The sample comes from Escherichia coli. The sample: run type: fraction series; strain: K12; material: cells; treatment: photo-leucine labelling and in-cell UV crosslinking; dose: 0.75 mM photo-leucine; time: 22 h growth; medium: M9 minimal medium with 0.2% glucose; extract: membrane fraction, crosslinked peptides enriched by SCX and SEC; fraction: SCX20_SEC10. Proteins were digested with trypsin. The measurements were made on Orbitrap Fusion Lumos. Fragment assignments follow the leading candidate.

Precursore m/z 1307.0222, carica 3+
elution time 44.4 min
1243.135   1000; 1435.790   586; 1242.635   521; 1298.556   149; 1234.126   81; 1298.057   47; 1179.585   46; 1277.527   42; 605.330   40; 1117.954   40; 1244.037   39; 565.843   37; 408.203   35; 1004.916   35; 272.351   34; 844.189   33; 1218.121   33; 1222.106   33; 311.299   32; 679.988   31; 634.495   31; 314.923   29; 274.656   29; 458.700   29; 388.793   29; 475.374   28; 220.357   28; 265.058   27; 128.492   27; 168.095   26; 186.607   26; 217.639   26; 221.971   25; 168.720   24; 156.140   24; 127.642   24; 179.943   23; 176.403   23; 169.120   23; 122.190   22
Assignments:
y23++	1242.64
b14	1435.79
b24++	1243.14
b24-H2O++	1234.13
Candidate: GEAKSPLLTPEKAIELLGTMQGGYNIHPLIDALDDAK (prob. 40%)
Neutral mass: 3918.045 Da